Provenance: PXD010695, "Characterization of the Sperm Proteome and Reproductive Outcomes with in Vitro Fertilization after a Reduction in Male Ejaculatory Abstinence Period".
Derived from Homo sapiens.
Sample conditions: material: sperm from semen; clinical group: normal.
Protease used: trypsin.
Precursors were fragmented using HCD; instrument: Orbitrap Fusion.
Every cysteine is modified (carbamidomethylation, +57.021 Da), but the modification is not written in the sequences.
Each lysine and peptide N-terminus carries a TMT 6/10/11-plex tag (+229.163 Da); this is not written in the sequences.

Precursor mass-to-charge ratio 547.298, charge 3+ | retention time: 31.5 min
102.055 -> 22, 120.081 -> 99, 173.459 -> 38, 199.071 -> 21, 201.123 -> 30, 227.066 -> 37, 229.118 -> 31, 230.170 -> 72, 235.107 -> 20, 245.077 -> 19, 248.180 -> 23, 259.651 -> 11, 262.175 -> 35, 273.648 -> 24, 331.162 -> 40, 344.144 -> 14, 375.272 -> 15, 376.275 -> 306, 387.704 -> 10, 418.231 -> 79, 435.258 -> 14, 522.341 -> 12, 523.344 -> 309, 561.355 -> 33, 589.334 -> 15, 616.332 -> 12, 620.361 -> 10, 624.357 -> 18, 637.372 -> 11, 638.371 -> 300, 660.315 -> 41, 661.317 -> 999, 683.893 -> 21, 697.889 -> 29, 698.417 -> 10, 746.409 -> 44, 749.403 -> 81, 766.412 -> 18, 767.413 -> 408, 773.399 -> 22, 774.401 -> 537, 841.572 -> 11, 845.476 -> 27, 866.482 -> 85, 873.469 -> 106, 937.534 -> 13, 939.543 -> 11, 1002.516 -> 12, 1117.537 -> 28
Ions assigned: 376.275: y1 +K; 523.344: y2 +F; 262.175: y2(2+); 638.371: y3 +D; 767.413: y4 +E; 866.482: y5 +V; 418.231: b2 +GM; 661.317: b4 +QD; 774.401: b5 +L; 873.469: b6 +V; 1002.516: b7 +E; 1117.537: b8 +D; 620.361: y3-H2O; 749.403: y4-H2O; 746.409: a5; 845.476: a6; 201.123: internal-DL-CO; 227.066: internal-ED-H2O; 229.118: internal-DL; 245.077: internal-ED; 344.144: internal-VED; 102.055: E immonium; 120.081: F immonium; 230.170: intact tag
ID: GMQDLVEDFK 99%
Modified residues: only the fixed ones | Molecular formula: C67[13C]8H120N14[15N]2O22S | Intensity explained: 88% | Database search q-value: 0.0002 | Protein: Keratin, type II cytoskeletal 6A (KRT6A, P02538) | Location: 241-250 | Taxon: Homo sapiens | Observed mass: 1638.872 Da | Residues whose order the peaks leave open: G1-M2, Q3-D4